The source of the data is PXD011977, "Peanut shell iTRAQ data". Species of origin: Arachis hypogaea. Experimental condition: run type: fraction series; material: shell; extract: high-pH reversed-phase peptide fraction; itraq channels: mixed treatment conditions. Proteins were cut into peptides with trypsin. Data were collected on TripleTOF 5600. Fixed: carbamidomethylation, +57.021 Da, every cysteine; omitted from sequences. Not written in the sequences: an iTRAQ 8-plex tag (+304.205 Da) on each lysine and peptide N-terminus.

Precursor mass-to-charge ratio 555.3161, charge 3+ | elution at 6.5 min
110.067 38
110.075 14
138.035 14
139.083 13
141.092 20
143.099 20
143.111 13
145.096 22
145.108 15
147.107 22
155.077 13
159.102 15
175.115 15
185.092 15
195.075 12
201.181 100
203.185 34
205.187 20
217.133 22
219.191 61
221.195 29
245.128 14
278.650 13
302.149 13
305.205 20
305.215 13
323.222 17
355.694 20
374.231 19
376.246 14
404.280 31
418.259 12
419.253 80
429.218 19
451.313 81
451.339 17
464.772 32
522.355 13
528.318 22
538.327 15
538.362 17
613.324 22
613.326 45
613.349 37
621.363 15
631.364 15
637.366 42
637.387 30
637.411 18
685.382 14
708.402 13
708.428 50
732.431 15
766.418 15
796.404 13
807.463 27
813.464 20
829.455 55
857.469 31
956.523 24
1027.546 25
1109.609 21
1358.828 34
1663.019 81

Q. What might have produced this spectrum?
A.
1) NHGPFVAGEK (0.99)

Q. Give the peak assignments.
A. {"int. GPF": 302.149, "b_4++": 355.694, "b_1": 419.253, "y_1": 451.313, "a_2": 528.318, "b_3": 613.326, "y_3": 637.387, "y_4": 708.428, "a_5": 829.455, "b_5": 857.469, "b_6": 956.523, "b_7": 1027.546}

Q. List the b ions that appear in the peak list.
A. b1, b3, b4, b5, b6 and b7.

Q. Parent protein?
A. Glutathione S-transferase (Ahy_B09g099553, A0A444XU46), residues 136 to 145; number of other genes with the same peptide: 1.

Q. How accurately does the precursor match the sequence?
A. The error is -2.3 ppm, given a calculated m/z of 555.3174.

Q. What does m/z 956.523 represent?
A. The ion b_6 gives the peak at m/z 956.523; it corresponds to the first 6 residues (NHGPFV), charge 1+.